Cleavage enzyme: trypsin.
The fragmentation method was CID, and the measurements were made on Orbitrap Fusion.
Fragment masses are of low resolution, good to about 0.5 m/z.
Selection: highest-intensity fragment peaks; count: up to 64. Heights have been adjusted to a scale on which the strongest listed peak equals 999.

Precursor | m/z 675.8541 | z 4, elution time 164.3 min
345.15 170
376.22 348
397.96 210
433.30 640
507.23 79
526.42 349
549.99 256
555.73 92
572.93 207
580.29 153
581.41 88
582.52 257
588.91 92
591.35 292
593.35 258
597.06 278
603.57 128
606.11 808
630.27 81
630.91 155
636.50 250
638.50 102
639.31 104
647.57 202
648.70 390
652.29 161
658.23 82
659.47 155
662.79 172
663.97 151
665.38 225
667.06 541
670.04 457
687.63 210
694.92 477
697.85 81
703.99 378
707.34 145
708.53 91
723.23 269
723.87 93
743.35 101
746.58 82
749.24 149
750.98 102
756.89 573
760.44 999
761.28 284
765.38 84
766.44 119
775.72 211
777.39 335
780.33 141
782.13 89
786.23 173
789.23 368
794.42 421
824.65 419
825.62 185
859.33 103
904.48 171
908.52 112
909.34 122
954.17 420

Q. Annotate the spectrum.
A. 376.22 [y1], 433.30 [y2], 593.35 [y3], 707.34 [y4], 794.42 [y5], 345.15 [b1], 597.06 [b9^2+], 647.57 [b10^2+], 703.99 [b11^2+], 760.44 [b12^2+], 789.23 [b13^2+], 824.65 [b14^2+], 904.48 [b15^2+], 954.17 [b16^2+]

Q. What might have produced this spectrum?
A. (tmt)-DPHVAMQALTLLGAC(cam)VSNC(cam)GK(tmt) (prob. 99%)

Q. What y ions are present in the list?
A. y1, y2, y3, y4 and y5.